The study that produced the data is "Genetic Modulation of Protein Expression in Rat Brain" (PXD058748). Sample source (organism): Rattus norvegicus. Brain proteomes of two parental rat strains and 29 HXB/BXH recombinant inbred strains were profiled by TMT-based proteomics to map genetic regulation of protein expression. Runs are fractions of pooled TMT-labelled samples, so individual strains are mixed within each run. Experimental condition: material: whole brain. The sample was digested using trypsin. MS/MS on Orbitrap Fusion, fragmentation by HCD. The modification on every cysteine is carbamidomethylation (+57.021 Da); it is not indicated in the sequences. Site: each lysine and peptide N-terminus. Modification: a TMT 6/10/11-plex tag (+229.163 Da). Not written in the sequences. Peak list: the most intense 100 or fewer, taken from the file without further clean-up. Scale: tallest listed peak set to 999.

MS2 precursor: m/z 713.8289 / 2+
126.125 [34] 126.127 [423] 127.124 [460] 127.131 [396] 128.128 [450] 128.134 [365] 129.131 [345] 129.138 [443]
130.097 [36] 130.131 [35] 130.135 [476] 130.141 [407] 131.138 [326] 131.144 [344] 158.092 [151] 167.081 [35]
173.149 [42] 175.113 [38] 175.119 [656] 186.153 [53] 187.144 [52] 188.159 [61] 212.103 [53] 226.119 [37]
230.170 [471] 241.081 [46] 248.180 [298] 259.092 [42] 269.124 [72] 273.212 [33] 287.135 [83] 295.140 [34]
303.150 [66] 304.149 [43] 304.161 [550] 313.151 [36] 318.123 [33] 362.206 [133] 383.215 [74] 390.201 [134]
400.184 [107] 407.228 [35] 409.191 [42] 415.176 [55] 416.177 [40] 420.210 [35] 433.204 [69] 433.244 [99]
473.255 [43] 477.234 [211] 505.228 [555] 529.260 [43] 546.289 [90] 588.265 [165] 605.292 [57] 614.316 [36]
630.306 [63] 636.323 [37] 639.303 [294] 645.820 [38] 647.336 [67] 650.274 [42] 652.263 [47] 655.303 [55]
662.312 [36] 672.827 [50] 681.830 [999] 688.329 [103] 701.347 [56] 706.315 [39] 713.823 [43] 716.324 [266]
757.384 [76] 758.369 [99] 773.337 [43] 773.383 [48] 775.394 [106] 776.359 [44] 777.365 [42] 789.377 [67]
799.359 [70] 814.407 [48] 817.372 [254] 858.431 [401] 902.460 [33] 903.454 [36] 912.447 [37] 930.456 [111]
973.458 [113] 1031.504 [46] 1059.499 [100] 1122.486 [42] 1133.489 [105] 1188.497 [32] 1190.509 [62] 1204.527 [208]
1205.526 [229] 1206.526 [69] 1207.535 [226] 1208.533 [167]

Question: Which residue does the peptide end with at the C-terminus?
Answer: The residue is arginine (R).

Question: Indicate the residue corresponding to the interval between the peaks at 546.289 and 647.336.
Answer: The match is threonine (T): gap 101.047, residue mass 101.048.

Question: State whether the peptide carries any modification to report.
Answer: Yes, as follows: oxidation on M3.

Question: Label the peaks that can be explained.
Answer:
ion	m/z
y1 +R	175.119
y2 +E	304.161
y3 +E	433.204
y4 +L	546.289
y5 +T	647.336
y6 +Q	775.394
b1 +C	390.201
b2 +D	505.228
b3 +M[+15.9949]	652.263
y1-NH3	158.092
y2-NH3	287.135
y4-NH3	529.260
y5-NH3	630.306
y6-H2O	757.384
y6-NH3	758.369
y7-CH4SO	858.431
y8-CH4SO	973.458
b3-CH4SO	588.265
b4-CH4SO	716.324
b5-CH4SO	817.372
b6-CH4SO	930.456
b7-CH4SO	1059.499
a1	362.206
a2	477.234
precursor-CH4SO^2	681.830
intact tag	230.170
tag reporter	126.125
tag reporter	126.127
tag reporter	127.124
tag reporter	127.131
tag reporter	128.128
tag reporter	128.134
tag reporter	129.131
tag reporter	129.138
tag reporter	130.131
tag reporter	130.135
tag reporter	130.141
tag reporter	131.138
tag reporter	131.144

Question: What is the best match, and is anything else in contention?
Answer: {"CDM[+15.9949]QTLEER": "firm, 99%"}

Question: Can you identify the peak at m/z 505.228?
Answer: The peak at m/z 505.228 belongs to b2, i.e. the first 2 residues (CD), charge 1+.

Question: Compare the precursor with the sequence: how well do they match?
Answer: The theoretical m/z is 713.8288, which gives an error of +0.1 ppm.

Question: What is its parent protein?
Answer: FRY microtubule binding protein (Fry, A0A096MKB4), residues 2538 to 2546 (not unique: other genes encoding it, 1).